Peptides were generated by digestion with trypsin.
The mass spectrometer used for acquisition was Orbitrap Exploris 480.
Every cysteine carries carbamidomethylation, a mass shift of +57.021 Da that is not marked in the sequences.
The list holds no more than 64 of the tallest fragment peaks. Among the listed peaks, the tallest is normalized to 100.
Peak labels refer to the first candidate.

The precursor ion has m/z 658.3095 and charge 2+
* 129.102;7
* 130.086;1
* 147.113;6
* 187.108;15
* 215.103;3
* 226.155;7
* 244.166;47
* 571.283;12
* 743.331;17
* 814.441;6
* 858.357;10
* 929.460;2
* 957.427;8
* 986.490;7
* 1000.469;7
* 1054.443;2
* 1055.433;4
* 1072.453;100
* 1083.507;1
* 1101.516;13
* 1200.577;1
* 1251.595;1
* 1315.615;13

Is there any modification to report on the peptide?
No modification to report.

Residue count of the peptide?
It contains 12 residues.

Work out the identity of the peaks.
y1	147.113
y2	244.166
y7	814.441
y8	929.460
y9	986.490
y10	1101.516
y11	1200.577
b2	215.103
b9	957.427
b10	1072.453
y1-H2O	129.102
y1-NH3	130.086
y2-H2O	226.155
y10-H2O	1083.507
b10-H2O	1054.443
b10-NH3	1055.433
a2	187.108
parent	1315.615

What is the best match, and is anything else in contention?
DVDGDGLREDPK, very strong

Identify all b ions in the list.
b2, b9 and b10.